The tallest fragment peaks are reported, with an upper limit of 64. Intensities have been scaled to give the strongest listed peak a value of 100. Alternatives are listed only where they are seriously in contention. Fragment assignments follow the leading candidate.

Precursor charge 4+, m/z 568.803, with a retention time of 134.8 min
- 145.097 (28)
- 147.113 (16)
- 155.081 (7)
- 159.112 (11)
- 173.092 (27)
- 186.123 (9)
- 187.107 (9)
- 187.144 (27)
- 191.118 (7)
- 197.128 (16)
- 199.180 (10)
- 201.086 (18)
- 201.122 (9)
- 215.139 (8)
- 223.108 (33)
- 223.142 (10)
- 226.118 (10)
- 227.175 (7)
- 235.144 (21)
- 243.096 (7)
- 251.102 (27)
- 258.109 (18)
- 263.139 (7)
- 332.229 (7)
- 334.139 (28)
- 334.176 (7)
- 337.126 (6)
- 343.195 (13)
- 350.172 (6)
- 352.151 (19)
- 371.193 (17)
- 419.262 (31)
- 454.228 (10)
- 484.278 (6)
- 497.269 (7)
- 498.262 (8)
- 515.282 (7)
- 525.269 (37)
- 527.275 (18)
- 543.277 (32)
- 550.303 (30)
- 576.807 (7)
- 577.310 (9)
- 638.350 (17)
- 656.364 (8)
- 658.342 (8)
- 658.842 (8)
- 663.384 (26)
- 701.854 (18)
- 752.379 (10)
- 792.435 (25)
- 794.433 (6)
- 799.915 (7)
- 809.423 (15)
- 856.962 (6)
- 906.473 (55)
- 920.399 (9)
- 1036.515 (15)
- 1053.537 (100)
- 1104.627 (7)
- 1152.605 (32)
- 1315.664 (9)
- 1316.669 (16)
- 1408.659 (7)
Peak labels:
y1: 147.113
y3: 332.229
y4: 419.262
y5: 550.303
y6: 663.384
y7: 792.435
y8: 906.473
y9: 1053.537
y9^2+: 527.275
y10: 1152.605
y10^2+: 576.807
y11: 1315.664
y11^2+: 658.342
y12^2+: 701.854
y13^2+: 752.379
y15^3+: 577.310
b2: 173.092
b6: 543.277
b7: 656.364
y9-17: 1036.515
y14-18^2+: 799.915
y15-17^2+: 856.962
b2-18: 155.081
b3-18: 226.118
b6-18: 525.269
b7-18: 638.350
a2: 145.097
a6: 515.282
GK internal: 186.123
LT-28 internal: 187.144
LT-18 internal: 197.128
LI-28 internal: 199.180
AE internal: 201.086
LT internal: 215.139
SY-28 internal: 223.108
LI internal: 227.175
YV-28 internal: 235.144
SY internal: 251.102
AEG internal: 258.109
YV internal: 263.139
TSY-18 internal: 334.139
SYV internal: 350.172
TSY internal: 352.151
AEGL internal: 371.193
y11^2+ M+1: 658.842
Likeliest peptide: ATAEGLILTSYVFNELMSGKK (prob. 0.99)
Formula: C102H166N24O32S | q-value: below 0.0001 | Protein's organism: Bdellovibrio bacteriovorus | Measured neutral mass: 2271.183 Da

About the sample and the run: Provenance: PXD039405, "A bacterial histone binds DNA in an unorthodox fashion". Conditions of this sample: organism: Bdellovibrio bacteriovorus; material: cells; extract: whole cell extract; method: Q Exactive, HCD, 120 min gradient. Enzyme: trypsin. Note that fragmentation was by HCD.